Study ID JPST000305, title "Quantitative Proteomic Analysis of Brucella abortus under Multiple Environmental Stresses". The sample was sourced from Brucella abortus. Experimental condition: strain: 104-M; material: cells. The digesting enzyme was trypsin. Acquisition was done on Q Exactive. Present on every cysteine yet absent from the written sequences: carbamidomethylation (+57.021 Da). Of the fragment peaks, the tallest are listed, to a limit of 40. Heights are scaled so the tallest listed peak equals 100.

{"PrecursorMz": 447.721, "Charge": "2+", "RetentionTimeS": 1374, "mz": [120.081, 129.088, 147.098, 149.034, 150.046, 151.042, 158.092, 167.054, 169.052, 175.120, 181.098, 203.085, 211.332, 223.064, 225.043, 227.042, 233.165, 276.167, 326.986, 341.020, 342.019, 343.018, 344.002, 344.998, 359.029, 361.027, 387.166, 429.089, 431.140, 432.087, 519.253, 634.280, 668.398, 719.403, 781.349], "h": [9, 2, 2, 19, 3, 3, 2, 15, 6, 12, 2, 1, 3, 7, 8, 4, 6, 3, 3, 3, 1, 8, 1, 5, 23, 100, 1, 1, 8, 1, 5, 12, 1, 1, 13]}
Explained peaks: 175.12 [y1 +R], 276.17 [y2 +T], 519.25 [y4 +NE], 634.28 [y5 +D], 781.35 [y6 +F], 158.09 [y1-NH3], 233.17 [a2], 120.08 [Imm-F]
Putative peptide: IFDNETR
ID confidence: very strong
Other candidates: none
Formula: C38H59N11O14
Matched intensity: 21%
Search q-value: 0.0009
Measured neutral mass: 893.427 Da
Order taken from the database: N4-E5